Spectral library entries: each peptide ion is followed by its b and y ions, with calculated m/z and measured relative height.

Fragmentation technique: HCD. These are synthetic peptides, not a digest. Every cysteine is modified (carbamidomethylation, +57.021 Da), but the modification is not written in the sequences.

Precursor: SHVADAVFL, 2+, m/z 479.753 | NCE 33
132.102 41 y1
225.098 31 b2
279.170 49 y2
324.167 34 b3
395.204 12 b4
510.231 29 b5
581.268 100 b6
680.336 55 b7
827.405 5 b8

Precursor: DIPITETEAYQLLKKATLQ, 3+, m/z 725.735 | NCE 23
229.118 20 b2
753.930 7 y13(2+)
818.451 13 y14(2+)
868.975 53 y15(2+)
925.517 13 y16(2+)
974.044 100 y17(2+)

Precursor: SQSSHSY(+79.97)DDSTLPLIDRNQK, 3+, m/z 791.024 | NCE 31
147.113 2 y1
216.098 6 b2
492.285 74 y8(2+)
544.172 11 b9(2+)
545.315 7 y4
548.827 6 y9(2+)
614.253 2 b6
638.212 2 b11(2+)
642.867 2 y11(2+)
660.342 6 y5
773.426 11 y6
886.510 11 y7
922.925 3 y15(2+)
972.310 2 b8
983.563 100 y8
991.928 3 b17(2+)
1078.486 8 y18(2+)
1087.336 11 b9
1174.368 2 b10
1275.416 9 b11
1388.500 9 b12

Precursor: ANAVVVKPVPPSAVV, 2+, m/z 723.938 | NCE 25
118.086 1 y1
186.087 24 b2
217.155 33 y2
257.124 62 b3
288.192 3 y3
356.193 64 b4
455.261 48 b5
472.277 6 y5
488.303 15 b10(2+)
536.829 7 b11(2+)
554.330 32 b6
569.329 100 y6
580.345 19 b12(2+)
615.864 42 b13(2+)
665.398 16 b14(2+)
682.425 4 b7
765.451 9 y8
779.477 2 b8
878.546 71 b9
893.545 20 y9
975.599 9 b10
992.614 26 y10
1091.682 32 y11
1159.683 7 b12
1190.751 9 y12
1230.720 35 b13
1261.788 3 y13

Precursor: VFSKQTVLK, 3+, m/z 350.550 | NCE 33
147.113 100 y1
247.144 3 b2
260.197 46 y2
358.737 7 y6(2+)
359.265 9 y3
402.253 10 y7(2+)
460.313 16 y4
475.787 5 y8(2+)
588.372 28 y5
716.466 12 y6
803.499 17 y7